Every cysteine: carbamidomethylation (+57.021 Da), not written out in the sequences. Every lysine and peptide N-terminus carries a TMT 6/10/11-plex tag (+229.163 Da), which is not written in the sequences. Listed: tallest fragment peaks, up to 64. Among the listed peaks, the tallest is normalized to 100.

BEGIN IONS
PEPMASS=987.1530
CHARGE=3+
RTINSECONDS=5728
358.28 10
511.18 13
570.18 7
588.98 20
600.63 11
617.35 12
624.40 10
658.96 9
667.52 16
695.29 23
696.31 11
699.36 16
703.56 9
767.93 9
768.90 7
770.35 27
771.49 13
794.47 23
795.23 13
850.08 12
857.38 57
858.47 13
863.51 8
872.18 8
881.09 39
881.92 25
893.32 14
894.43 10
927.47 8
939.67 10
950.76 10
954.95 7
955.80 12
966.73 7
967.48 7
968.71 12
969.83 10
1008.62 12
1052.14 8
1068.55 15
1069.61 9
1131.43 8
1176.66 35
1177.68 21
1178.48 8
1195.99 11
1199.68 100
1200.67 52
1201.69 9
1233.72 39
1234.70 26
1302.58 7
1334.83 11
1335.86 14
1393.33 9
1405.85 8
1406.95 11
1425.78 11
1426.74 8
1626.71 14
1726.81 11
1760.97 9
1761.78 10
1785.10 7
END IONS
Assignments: {"511.18": "y4", "624.40": "y5", "695.29": "y6", "794.47": "y7", "1008.62": "y9", "1176.66": "y11", "588.98": "y11^2", "1233.72": "y12", "617.35": "y12^2", "1334.83": "y13", "1405.85": "y14", "703.56": "y14^2", "767.93": "y15^2", "1760.97": "y17", "881.09": "y17^2", "1052.14": "y20^2", "1131.43": "y22^2", "1195.99": "y23^2", "358.28": "b1", "570.18": "b3", "699.36": "b4", "770.35": "b5", "857.38": "b6", "1068.55": "b8", "1199.68": "b9", "1425.78": "b11", "1726.81": "b14", "1393.33": "b25^2", "658.96": "y13-H2O^2", "872.18": "y17-H2O^2", "967.48": "b17-H2O^2", "696.31": "y6 iso1", "771.49": "b5 iso1", "858.47": "b6 iso1", "1069.61": "b8 iso1", "1177.68": "y11 iso1", "1200.67": "b9 iso1", "1234.70": "y12 iso1", "1426.74": "b11 iso1", "1761.78": "y17 iso1"}
First choice: QPDEASPNMPEEATGPADVVALQAHR
Estimated probability: 99%
Modifications: only the fixed ones | Calculated mass: 2958.4344 Da | Precursor mass error: +0.9 ppm | Matched intensity: 74% | Backbone bonds with an ion: 18 of 25 | From protein: Importin subunit alpha-1a (PAPYR_1830, A0ABQ8UVE2) | Organism: Paratrimastix pyriformis | Precursor neutral mass: 2958.437 Da | Order taken from the database: P2-D3, P7-N8, P10-E11, P16-A17, D18-V19, Q23-H25

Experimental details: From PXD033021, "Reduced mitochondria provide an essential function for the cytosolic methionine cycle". Species sampled: Paratrimastix pyriformis. Recorded for this sample: material: cells; tmt channels: differential centrifugation subcellular fractions (LOPIT). Digestion was done with trypsin. Measured on Orbitrap Fusion (CID). Fragment tolerance: 0.5 m/z.